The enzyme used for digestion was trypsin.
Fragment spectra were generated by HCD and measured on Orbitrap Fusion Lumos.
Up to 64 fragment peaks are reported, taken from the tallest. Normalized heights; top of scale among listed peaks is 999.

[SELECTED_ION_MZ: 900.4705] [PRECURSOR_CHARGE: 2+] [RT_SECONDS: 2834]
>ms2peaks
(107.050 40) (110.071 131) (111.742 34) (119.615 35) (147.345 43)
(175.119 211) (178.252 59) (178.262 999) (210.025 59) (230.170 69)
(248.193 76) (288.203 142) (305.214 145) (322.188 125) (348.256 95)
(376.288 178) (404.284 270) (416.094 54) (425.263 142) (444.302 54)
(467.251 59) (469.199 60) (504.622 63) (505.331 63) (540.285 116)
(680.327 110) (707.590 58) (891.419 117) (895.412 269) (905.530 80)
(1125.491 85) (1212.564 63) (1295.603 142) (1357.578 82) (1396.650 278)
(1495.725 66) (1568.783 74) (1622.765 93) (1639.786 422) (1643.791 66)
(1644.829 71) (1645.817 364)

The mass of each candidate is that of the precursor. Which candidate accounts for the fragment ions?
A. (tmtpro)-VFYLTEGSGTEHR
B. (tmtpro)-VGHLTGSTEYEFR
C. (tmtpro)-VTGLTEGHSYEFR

Option: C; peptide: (tmtpro)-VTGLTEGHSYEFR.

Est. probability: 0.99
Peak assignments:
1396.650 y12
404.284 b1
895.412 y7
175.119 y1
376.288 a1
305.214 intact tag
1295.603 y11
110.071 H immonium
322.188 y2
1125.491 y9
905.530 b6
505.331 b2